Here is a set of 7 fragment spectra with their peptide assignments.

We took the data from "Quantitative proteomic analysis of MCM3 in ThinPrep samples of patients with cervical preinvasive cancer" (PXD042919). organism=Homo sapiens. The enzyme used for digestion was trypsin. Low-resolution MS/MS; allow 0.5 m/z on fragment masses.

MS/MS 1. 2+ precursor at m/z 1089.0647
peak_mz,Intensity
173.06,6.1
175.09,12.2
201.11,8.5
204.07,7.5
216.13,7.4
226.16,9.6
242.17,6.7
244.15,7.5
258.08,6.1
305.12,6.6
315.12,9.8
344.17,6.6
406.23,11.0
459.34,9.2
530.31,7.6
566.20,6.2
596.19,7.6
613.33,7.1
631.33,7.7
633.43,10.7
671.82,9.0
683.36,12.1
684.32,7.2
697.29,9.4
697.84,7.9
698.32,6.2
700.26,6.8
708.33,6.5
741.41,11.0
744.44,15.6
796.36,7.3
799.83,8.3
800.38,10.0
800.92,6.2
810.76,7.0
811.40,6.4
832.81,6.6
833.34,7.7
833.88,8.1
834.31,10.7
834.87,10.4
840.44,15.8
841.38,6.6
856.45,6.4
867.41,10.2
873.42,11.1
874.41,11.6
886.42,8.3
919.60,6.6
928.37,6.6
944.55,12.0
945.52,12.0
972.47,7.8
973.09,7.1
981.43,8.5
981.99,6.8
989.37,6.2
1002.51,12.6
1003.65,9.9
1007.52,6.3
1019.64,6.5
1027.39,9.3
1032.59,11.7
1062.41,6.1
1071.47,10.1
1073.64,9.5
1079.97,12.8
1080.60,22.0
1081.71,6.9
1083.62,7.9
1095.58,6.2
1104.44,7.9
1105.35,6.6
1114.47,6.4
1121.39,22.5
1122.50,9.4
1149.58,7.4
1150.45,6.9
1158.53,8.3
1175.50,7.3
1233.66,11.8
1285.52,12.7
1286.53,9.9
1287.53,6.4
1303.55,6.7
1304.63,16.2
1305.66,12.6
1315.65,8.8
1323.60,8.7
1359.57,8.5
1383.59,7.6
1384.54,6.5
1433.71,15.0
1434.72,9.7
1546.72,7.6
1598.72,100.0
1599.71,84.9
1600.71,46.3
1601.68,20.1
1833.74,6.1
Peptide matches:
  SKKDATLEAC(cam)AGALQNLTASK | 99%
PTMs: carbamidomethylation on C10 | Taxon: Homo sapiens
Labelled peaks:
ion	m/z
y3	305.12
y4	406.23
y6	633.43
y8	874.41
y9	945.52
y10	1002.51
y11	1073.64
y12	1233.66
y13	1304.63
y14	1433.71
y15	1546.72
y19++	981.43
b3	344.17
b4	459.34
b5	530.31
b6	631.33
b7	744.44
b8	873.42
b9	944.55
b10	1104.44
b11	1175.50
b13	1303.55
b17++	886.42
b6-H2O	613.33
b11-NH3	1158.53
p-H2O++	1079.97
y10 13C	1003.65
b10 13C	1105.35
y13 13C	1305.66
y14 13C	1434.72

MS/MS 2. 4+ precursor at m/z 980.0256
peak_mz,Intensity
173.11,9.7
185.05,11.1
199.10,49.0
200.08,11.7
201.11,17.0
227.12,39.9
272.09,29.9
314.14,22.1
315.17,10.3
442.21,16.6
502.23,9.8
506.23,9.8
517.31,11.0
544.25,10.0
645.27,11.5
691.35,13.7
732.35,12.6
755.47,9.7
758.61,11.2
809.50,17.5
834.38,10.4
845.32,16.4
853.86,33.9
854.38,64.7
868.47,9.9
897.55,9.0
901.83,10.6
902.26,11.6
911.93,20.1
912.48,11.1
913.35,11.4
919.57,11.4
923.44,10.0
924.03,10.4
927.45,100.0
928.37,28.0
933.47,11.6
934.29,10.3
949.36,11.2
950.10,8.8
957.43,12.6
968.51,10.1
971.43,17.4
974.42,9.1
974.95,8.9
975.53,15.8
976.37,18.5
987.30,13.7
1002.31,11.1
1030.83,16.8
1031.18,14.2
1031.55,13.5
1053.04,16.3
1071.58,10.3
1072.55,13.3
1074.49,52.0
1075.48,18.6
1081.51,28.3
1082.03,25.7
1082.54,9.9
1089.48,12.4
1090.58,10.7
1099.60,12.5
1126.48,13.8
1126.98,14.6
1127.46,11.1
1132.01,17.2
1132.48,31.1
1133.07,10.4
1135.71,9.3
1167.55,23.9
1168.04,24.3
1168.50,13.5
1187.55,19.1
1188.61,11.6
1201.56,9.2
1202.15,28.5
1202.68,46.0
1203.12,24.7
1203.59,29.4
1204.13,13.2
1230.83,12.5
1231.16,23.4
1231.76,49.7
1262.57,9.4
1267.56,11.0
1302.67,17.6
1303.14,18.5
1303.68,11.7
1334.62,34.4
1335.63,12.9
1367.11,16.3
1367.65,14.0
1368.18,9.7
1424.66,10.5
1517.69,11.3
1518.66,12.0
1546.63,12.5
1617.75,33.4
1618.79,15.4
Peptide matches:
  LISPESTVMLLEAQAATGGIIDPHRNEKLTVDSAIAR | 99%
PTMs: none | Taxon: Homo sapiens
Labelled peaks:
ion	m/z
y5	517.31
y11	1202.68
y15++	854.38
y19++	1053.04
y20++	1081.51
y21++	1132.48
y25++	1303.14
y26++	1367.11
y34+++	1202.15
y35+++	1231.16
b2	227.12
b3	314.14
b10	1071.58
b8-H2O	809.50
a2	199.10

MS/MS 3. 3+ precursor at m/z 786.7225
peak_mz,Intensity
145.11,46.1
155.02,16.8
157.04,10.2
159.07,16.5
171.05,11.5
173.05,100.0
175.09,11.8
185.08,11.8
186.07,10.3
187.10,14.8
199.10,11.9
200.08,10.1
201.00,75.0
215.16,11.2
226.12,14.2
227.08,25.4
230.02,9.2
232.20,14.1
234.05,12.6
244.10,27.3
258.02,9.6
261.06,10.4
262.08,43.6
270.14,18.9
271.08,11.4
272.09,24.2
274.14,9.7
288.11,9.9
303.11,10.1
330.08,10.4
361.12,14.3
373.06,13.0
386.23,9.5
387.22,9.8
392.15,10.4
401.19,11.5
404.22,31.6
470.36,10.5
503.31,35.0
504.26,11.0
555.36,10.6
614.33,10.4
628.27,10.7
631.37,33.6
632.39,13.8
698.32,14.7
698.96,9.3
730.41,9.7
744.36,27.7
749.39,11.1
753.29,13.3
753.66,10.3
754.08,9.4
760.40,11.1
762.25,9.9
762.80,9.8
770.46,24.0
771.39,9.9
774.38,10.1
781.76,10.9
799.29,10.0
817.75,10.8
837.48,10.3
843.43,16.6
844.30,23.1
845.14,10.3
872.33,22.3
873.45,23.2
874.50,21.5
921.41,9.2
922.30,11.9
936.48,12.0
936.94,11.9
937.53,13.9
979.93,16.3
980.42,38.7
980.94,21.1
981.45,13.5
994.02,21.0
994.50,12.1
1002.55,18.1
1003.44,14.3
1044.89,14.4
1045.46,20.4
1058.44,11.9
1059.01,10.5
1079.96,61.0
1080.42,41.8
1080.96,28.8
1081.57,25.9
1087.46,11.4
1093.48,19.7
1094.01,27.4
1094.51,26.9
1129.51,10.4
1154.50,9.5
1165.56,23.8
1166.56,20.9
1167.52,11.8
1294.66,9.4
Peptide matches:
  TAAENEFVTLKKDVDAAYMNK | 99%
PTMs: none
Labelled peaks:
ion	m/z
y2	261.06
y3	392.15
y4	555.36
y10	1154.50
y12++	698.32
y16++	936.48
y19++	1093.48
b2	173.05
b4	373.06
b3-H2O	226.12
a2	145.11

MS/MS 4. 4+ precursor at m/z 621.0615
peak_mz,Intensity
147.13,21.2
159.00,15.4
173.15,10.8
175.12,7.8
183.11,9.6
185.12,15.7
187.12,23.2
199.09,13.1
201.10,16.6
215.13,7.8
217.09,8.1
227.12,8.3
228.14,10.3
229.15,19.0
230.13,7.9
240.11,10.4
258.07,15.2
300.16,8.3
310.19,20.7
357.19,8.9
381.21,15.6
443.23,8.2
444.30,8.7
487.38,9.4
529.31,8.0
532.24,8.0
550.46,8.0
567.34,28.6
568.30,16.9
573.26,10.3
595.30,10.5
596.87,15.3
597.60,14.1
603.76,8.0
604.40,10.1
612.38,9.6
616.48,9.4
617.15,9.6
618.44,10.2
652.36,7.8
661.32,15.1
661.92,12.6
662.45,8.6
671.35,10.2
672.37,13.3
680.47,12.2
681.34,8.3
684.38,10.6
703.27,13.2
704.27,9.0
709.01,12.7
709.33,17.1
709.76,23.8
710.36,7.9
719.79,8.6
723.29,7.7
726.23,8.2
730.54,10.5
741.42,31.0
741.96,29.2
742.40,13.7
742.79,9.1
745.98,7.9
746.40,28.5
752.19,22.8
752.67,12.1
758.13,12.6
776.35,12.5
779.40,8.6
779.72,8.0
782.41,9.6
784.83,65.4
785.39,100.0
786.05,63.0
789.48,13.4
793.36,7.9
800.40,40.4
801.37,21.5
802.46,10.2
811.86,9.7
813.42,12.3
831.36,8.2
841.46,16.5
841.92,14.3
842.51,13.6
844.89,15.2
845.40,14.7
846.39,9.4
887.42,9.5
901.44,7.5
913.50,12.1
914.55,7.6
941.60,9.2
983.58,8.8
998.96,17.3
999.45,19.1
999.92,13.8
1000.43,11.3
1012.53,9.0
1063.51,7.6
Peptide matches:
  GAVEKGEELSC(cam)EERNLLSVAYK | 99%
PTMs: carbamidomethylation on C11 | Taxon: Homo sapiens
Labelled peaks:
ion	m/z
y1	147.13
y2	310.19
y3	381.21
y5	567.34
y6	680.47
y7	793.36
y9++	532.24
y12++	741.42
y13++	784.83
y14++	841.46
y17++	998.96
b3	228.14
b4	357.19
b7	671.35
b8	800.40
b9	913.50
b15++	844.89
b16++	901.44
y11-H2O++	652.36
b8-H2O	782.41
b8 13C	801.37
b9 13C	914.55

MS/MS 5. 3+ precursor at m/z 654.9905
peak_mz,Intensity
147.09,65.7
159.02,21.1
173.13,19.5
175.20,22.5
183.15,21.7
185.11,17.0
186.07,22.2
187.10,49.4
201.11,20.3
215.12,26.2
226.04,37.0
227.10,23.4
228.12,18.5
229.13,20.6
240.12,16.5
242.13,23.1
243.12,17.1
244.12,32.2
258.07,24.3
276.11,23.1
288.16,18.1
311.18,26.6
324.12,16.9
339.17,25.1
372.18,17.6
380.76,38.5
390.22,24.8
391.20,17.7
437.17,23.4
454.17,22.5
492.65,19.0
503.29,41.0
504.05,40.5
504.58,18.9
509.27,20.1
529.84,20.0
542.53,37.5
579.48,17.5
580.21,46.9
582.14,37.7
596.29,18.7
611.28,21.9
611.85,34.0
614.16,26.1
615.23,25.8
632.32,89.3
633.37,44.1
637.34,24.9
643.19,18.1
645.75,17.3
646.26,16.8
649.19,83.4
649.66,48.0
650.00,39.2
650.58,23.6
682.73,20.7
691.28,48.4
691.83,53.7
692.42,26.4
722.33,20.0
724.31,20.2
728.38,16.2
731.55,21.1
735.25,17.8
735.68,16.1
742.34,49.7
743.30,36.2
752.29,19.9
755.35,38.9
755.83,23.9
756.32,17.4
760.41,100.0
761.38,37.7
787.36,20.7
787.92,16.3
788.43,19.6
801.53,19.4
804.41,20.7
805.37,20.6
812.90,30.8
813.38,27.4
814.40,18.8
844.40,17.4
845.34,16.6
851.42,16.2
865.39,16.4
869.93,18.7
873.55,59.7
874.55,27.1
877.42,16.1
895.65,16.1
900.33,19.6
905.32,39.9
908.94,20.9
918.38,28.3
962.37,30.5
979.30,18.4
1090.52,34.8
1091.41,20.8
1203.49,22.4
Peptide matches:
  (pyro)-QNLDKC(cam)YGQIKELNEK | 99%
PTMs: cyclisation to pyroglutamate on the N-terminus and carbamidomethylation on C6 | Taxon: Homo sapiens
Labelled peaks:
ion	m/z
y1	147.09
y2	276.11
y3	390.22
y4	503.29
y5	632.32
y6	760.41
y6++	380.76
y7	873.55
y9++	529.84
y10++	611.28
y11++	691.83
y12++	755.35
y13++	812.90
y13+++	542.53
y14++	869.93
y14+++	580.21
b2	226.04
b3	339.17
b4	454.17
b5	582.14
b6	742.34
b7	905.32
b8	962.37
b9	1090.52
b10	1203.49
b13++	787.36
b14++	844.40
b15++	908.94
b6-H2O	724.31
a3	311.18
a7	877.42
b4-NH3 or y7++	437.17
p-H2O+++	649.19
y5 13C	633.37
y6 13C	761.38
y7 13C	874.55
b9 13C	1091.41

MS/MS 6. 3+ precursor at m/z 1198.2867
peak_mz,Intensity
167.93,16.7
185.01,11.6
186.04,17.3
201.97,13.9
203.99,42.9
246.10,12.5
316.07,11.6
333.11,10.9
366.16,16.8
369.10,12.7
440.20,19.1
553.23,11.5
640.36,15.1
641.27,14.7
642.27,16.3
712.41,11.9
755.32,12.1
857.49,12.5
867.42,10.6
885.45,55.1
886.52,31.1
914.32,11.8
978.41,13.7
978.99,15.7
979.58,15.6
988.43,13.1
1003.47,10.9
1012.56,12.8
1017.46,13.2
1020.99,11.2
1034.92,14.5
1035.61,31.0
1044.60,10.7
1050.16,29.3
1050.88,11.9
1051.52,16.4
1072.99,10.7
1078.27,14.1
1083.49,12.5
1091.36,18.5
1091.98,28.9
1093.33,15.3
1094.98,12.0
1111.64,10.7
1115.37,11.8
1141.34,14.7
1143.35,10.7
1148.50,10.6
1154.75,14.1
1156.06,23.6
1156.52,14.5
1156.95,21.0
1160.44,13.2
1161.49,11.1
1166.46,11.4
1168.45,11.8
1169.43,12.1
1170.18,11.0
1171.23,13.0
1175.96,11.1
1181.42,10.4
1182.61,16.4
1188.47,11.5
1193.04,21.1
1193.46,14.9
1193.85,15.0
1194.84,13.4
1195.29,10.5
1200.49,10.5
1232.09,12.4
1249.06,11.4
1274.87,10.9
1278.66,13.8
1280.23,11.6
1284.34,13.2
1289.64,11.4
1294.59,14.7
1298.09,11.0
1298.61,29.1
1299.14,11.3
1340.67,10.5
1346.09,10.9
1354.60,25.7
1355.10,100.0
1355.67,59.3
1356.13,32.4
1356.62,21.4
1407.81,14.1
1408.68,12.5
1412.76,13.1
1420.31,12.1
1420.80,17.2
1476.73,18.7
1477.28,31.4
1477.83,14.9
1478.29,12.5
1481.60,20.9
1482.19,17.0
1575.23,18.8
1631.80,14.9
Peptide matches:
  WNTEDKVSHVSTGGGASLELLEGKVLPGVDALSNI | 90%
PTMs: none | Taxon: Homo sapiens
Labelled peaks:
ion	m/z
y2	246.10
y3	333.11
y9	885.45
b17++	857.49
b18++	914.32
b19++	978.41
b20++	1034.92
b25++	1298.09
b26++	1355.10
y9-H2O	867.42
b11++ or y13++	642.27
b22++ or y24++	1156.06
y26++ or b24++	1249.06
b29++ or b14-NH3	1481.60
y9 13C	886.52

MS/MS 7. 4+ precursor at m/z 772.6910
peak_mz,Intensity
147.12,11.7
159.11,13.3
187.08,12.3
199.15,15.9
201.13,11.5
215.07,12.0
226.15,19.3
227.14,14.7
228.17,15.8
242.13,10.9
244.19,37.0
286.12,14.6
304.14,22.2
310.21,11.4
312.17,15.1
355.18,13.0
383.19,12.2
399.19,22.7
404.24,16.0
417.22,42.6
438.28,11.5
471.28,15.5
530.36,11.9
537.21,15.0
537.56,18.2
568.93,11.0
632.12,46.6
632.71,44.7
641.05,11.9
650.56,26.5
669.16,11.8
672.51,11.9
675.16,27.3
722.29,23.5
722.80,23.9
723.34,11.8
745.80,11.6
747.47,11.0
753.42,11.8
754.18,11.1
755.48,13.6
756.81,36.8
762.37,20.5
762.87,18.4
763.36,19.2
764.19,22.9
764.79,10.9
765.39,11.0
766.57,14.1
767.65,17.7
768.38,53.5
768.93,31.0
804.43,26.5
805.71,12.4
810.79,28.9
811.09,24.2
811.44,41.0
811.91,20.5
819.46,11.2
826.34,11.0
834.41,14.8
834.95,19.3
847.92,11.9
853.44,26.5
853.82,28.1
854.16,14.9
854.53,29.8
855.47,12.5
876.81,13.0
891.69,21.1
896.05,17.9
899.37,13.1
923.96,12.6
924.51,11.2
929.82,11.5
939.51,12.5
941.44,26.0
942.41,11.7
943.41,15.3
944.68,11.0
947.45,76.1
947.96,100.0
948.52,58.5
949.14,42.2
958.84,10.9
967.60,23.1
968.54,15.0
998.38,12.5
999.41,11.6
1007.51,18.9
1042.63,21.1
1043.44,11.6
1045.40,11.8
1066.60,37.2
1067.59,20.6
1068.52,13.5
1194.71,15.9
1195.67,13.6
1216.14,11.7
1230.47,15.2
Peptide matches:
  SDTLIKPVLVKPEGVLVEKTHSSLLC(cam)PK | 99%
PTMs: carbamidomethylation on C26 | Taxon: Homo sapiens
Labelled peaks:
ion	m/z
y1	147.12
y2	244.19
y3	404.24
y7	804.43
y8	941.44
y9	1042.63
y15++	834.95
y17++	947.96
y17+++	632.12
b3	304.14
b4	417.22
b5	530.36
b7	755.48
b8	854.53
b9	967.60
b10	1066.60
b11	1194.71
y2-H2O	226.15
y8-NH3	924.51
b3-H2O	286.12
b4-H2O	399.19
p-H2O++++	768.38
b8 13C	855.47
y8 13C	942.41
b9 13C	968.54
y9 13C	1043.44
b10 13C	1067.59
b11 13C	1195.67